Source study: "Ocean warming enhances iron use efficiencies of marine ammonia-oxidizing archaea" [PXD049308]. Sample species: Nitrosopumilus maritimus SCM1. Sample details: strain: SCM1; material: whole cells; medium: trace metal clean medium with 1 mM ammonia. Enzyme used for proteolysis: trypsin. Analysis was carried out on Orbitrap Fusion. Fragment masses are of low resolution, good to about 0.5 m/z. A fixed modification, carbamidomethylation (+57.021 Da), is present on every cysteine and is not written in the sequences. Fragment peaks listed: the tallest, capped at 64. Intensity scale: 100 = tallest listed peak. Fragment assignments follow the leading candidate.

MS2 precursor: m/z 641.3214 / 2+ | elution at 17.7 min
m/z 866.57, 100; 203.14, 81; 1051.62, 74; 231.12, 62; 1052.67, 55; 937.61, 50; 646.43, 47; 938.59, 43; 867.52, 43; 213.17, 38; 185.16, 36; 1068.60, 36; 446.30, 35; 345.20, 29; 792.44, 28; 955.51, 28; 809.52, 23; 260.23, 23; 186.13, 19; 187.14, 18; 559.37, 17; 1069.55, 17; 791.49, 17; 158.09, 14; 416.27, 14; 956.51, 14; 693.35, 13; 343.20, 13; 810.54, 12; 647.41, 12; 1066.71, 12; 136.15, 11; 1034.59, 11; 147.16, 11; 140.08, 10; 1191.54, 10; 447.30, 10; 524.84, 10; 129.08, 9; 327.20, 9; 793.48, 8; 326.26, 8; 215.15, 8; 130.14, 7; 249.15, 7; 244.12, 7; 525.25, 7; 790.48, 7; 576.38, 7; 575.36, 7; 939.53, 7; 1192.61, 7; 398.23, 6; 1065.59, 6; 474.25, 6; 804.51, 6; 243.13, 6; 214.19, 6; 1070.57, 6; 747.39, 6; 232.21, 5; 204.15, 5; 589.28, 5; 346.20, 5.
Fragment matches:
y(1)	147.16
y(2)	260.23
y(4)	446.30
y(5)	559.37
y(6)	646.43
y(7)	809.52
y(8)	866.57
y(9)	937.61
y(10)	1051.62
b(2)	231.12
b(3)	345.20
b(4)	416.27
y(1)-18	129.08
y(2)-17	243.13
y(7)-18	791.49
y(7)-17	792.44
y(10)-17	1034.59
b(2)-18	213.17
b(3)-18	327.20
b(4)-18	398.23
a(2)	203.14
immonium Y	136.15
y(4) M+1	447.30
y(6) M+1	647.41
y(7)-17 M+1	793.48
y(7) M+1	810.54
y(8) M+1	867.52
y(10) M+1	1052.67
Best hit: TENAGYSIGEIK [high, 99%]
Mods: none
Bonds covered: 9 of 11
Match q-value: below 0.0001
Protein: DNA/RNA-binding protein Alba (albA, A9A323)
Protein's organism: Nitrosopumilus maritimus
Observed mass: 1280.628 Da